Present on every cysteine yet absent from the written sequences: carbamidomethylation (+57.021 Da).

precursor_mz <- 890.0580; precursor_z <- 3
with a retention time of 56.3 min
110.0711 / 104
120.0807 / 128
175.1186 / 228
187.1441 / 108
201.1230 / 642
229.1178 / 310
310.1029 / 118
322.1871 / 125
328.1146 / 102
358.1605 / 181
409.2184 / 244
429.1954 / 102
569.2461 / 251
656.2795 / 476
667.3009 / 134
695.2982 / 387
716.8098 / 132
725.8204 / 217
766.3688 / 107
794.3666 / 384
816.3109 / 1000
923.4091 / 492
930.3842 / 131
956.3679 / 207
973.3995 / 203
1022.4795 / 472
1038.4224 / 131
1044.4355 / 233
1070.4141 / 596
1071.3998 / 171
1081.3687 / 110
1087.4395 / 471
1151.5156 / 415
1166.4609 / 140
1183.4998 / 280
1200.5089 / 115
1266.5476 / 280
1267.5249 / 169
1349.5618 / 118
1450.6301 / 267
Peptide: DLEAEHVEVEDTTLNR(+0.98)CSCSFR
Estimated probability: 0.99
Formula: C108H170N32O43S2
Monoisotopic mass: 2667.1541 Da
Mass error: -0.7 ppm
Share of listed intensity explained: 83%
Taxon: Homo sapiens
Stretches of unproven order: D1-L2, E5-H6, T12-L14
Explained peaks: 816.3109 -> y6, 201.1230 -> a2, 1070.4141 -> y8-NH3, 923.4091 -> b8, 656.2795 -> y5, 1022.4795 -> b9, 1087.4395 -> y8, 1151.5156 -> b10, 695.2982 -> b6, 794.3666 -> b7, 229.1178 -> b2, 1183.4998 -> y9-NH3, 1266.5476 -> b11, 1450.6301 -> b13-H2O, 569.2461 -> y4, 409.2184 -> y3, 175.1186 -> y1, 725.8204 -> b13-H2O^2, 956.3679 -> y7-NH3, 973.3995 -> y7, 358.1605 -> b3, 667.3009 -> a6, 120.0807 -> imm F, 322.1871 -> y2, 766.3688 -> a7, 110.0711 -> imm H, 429.1954 -> b4

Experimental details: Organism(s): Homo sapiens. Sample conditions: clinical group: histologically normal; time: adult; material: spinal cord; extract: basic reversed-phase peptide fractionation; method: basic reversed-phase fractionation, LTQ Orbitrap Elite; fraction: 19. The peptides result from digestion with trypsin. Ion dissociation was performed by HCD.